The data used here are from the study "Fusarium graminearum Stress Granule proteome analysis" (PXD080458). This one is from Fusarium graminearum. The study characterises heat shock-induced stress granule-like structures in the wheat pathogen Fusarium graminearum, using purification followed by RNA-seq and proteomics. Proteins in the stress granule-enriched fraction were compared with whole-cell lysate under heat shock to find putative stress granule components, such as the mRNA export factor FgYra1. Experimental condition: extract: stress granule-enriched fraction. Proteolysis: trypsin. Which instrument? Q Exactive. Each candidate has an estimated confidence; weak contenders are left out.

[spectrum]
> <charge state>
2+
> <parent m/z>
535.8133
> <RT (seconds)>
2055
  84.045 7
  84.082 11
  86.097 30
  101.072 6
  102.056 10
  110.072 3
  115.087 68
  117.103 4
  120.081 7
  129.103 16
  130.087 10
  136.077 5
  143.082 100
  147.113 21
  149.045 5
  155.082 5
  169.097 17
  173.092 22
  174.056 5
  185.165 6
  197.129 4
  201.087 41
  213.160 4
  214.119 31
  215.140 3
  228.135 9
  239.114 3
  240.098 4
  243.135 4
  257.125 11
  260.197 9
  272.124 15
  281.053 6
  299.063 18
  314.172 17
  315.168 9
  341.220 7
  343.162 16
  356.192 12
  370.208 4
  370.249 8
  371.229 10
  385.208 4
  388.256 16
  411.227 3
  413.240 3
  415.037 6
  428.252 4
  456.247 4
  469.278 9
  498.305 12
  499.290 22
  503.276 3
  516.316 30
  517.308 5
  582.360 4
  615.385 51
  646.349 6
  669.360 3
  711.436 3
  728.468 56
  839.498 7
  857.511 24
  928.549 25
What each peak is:
y1 +K 147.113
y2 +L 260.197
y3 +Q 388.256
y4 +Q 516.316
y5 +V 615.385
y6 +L 728.468
y7 +E 857.511
y8 +A 928.549
b2 +AA 143.082
b3 +A 214.119
b4 +E 343.162
b5 +L 456.247
y1-H2O 129.103
y1-NH3 130.087
y3-H2O 370.249
y3-NH3 371.229
y4-H2O 498.305
y4-NH3 499.290
y6-NH3 711.436
y7-H2O 839.498
a2 115.087
a4 315.168
a5 428.252
int AE-CO 173.092
int LV-CO 185.165
int AE 201.087
int LV 213.160
int EL-CO 215.140
int VQ 228.135
int EL 243.135
int QQ 257.125
int AAE 272.124
int AEL 314.172
int LVQ 341.220
int VQQ 356.192
int QQL 370.208
int AAEL 385.208
int AELV 413.240
int LVQQ 469.278
imm. E-H2O 84.045
imm. K-NH3 84.082
imm. L/I 86.097
imm. Q 101.072
imm. E 102.056
Ranking:
#1 AAAELVQQLK	99%
PTMs: none; Formula: C47H83N13O15; Monoisotopic mass: 1069.6132 Da; Precursor error: -1.0 ppm; Cleavages seen: 8 of 9; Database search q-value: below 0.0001; Measured neutral mass: 1069.612 Da